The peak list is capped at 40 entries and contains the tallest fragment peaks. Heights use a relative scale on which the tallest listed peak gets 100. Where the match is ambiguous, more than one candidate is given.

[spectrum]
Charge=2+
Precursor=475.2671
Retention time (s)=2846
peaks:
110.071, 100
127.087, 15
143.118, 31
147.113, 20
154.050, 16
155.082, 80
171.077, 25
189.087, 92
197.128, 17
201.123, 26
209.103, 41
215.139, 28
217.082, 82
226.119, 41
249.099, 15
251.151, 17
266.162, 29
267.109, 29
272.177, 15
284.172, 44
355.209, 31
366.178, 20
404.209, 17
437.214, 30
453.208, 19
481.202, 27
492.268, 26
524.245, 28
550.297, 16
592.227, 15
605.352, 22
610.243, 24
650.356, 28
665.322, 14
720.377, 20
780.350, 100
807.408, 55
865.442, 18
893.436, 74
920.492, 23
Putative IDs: {"WLLQSFR": "60%", "SRTLAHHK": "10%"}
Different peptides fit this precursor.
Assignments for the leading candidate: 272.18 a2, 650.36 y5

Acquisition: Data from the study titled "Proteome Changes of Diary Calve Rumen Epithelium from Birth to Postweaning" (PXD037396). The sample is from Bos taurus. The sample: strain: Holstein; material: rumen epithelium. Digest: trypsin. Measured on Q Exactive HF (HCD).